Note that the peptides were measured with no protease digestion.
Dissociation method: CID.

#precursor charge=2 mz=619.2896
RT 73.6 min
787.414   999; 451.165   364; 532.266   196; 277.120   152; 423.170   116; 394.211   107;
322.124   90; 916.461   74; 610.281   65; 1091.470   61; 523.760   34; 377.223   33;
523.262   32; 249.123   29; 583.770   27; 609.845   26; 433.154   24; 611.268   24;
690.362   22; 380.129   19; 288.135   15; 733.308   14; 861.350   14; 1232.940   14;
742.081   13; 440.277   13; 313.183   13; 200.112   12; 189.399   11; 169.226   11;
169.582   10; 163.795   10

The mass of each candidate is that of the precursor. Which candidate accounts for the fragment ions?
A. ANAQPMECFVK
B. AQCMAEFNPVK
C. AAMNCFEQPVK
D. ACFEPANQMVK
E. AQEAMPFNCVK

It is D, ACFEPANQMVK.

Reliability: firm, 99%
Peak annotations:
  249.123 int FE-CO
  277.120 int FE
  322.124 b3
  377.223 y3
  380.129 int CFE
  394.211 y7 2+
  423.170 a4
  433.154 b4-H2O
  451.165 b4
  523.262 y9-H2O 2+
  523.760 y9-NH3 2+
  532.266 y9 2+
  583.770 y10 2+
  610.281 parent-H2O 2+
  690.362 y6
  733.308 b7
  787.414 y7
  861.350 b8
  916.461 y8
  1091.470 b10